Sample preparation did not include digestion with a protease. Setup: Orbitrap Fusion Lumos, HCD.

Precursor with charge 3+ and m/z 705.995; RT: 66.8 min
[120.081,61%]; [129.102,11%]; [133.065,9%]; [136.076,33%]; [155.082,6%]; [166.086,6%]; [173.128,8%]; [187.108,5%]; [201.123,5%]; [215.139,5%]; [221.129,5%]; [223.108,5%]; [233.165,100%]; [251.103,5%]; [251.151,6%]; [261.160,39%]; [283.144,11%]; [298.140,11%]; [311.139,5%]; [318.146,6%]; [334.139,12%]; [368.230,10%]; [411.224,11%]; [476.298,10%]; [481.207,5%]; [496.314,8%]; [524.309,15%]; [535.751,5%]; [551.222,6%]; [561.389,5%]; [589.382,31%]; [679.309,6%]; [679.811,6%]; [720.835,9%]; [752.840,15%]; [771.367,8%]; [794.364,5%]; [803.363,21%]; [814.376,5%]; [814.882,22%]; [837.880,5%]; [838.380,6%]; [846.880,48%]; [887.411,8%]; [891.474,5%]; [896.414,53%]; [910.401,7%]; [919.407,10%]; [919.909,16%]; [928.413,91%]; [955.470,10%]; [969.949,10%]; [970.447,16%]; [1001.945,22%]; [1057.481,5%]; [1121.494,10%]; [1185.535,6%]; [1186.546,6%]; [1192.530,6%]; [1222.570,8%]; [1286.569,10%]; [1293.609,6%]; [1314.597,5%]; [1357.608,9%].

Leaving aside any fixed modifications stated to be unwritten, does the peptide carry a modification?
Yes. Present: oxidation on M15.

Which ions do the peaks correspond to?
120.081: imm(F), 136.076: imm(Y), 166.086: y1, 223.108: int(YS-CO), 233.165: a2, 251.103: int(YS), 261.160: b2, 283.144: int(FY-CO), 311.139: int(FY), 535.751: y9++, 679.309: y12++, 679.811: y12++ isotope, 752.840: y13++, 771.367: y14-CH4SO++, 794.364: y14-H2O++, 803.363: y14++, 814.882: y15-CH4SO++, 837.880: y15-H2O++, 838.380: y15-H2O++ isotope, 846.880: y15++, 891.474: y8-CH4SO, 896.414: y16-CH4SO++, 919.407: y16-H2O++, 919.909: y16-H2O++ isotope, 928.413: y16++, 955.470: y8, 969.949: y17-CH4SO++, 970.447: y17-CH4SO++ isotope, 1001.945: y17++, 1222.570: y11-CH4SO, 1286.569: y11, 1293.609: y12-CH4SO, 1357.608: y12

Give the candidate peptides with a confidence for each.
1) LFYSTFATDDRKEGM(+15.99)TAF (very high)

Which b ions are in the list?
b2.

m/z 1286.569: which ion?
m/z 1286.569 = y11; the last 11 residues (TDDRKEGMTAF), charge 1+.